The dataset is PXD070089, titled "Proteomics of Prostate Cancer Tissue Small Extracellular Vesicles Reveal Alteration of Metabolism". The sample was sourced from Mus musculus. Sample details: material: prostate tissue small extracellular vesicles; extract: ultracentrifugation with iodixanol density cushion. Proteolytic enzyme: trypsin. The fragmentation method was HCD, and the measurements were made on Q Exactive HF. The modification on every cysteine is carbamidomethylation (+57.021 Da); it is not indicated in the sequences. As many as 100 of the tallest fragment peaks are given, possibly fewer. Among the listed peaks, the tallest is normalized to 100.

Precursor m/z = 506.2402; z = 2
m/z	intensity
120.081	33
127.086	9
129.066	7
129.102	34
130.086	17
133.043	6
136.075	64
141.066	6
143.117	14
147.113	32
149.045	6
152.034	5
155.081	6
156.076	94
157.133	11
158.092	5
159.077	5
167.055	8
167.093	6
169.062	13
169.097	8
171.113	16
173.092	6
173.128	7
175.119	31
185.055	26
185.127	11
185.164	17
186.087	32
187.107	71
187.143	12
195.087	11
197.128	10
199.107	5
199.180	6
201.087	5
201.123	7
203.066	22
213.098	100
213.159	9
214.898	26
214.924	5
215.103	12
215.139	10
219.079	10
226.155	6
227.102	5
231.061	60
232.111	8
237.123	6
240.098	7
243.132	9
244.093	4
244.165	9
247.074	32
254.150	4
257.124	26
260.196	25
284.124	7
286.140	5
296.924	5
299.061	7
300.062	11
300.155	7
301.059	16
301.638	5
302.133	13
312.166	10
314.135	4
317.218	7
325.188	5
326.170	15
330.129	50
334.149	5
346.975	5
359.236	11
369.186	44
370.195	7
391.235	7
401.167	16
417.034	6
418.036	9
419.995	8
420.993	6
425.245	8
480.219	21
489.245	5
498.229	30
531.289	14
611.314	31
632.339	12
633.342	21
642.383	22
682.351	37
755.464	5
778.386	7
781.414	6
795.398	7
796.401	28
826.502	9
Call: DDVALEGVGH
Match probability: 99%
Other contenders: none
Mass error: -1.0 ppm | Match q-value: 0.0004 | Residues the ladder does not order: none
Marked peaks: y1 = 156.076 | y2 = 213.098 | y3 = 312.166 | y4 = 369.186 | y5 = 498.229 | y6 = 611.314 | y7 = 682.351 | y8 = 781.414 | b2 = 231.061 | b3 = 330.129 | b4 = 401.167 | y2-18 = 195.087 | y5-18 = 480.219 | a2 = 203.066 | a3 = 302.133 | internal DVA = 286.140 | internal LEG = 300.155